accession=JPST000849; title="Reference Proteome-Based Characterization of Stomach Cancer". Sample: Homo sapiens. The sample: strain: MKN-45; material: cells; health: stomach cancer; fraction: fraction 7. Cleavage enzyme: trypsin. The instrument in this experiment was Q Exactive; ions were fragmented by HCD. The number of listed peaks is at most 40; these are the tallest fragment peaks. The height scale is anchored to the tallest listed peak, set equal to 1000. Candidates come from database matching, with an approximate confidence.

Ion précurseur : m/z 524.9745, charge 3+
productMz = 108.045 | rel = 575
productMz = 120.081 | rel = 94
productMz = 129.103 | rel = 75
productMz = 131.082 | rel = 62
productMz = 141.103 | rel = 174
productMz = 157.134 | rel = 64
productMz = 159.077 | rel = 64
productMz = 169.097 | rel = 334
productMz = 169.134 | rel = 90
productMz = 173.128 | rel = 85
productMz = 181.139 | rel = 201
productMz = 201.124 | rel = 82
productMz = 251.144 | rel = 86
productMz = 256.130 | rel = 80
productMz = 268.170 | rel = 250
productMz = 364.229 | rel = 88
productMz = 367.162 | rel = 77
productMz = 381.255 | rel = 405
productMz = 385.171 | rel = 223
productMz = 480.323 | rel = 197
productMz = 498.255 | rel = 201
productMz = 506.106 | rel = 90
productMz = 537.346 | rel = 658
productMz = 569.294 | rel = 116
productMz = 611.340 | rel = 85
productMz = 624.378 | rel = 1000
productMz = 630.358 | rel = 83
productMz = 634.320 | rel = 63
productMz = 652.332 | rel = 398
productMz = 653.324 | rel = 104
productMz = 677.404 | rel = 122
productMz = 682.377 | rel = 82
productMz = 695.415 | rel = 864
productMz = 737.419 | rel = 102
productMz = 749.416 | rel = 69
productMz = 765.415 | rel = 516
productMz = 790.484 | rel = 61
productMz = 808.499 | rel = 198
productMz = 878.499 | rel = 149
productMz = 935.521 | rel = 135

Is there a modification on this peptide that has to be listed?
Yes. Modification entry: a heavy SILAC label on R16.

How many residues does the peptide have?
The peptide is 16 residues long.

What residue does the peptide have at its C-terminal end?
Arginine, R.

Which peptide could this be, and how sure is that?
1) APVPASELLASGVLSR(+6.02) [99%]

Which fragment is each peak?
y6	624.378
y7	695.415
y5	537.346
b8	765.415
y3	381.255
b7	652.332
b2	169.097
int(PASE)	385.171
y1	181.139
int(PASEL)	498.255
y8	808.499
y4	480.323
a2	141.103
b9	878.499
y7-H2O	677.404
a8	737.419
y3-NH3	364.229
y2-NH3	251.144
int(PASELL)	611.340
int(LS-CO)	173.128
int(LS)	201.124
int(PAS)	256.130
int(AS)	159.077
b7-H2O	634.320
int(AS-CO)	131.082
y8-H2O	790.484

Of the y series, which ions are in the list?
y1, y3, y4, y5, y6, y7 and y8.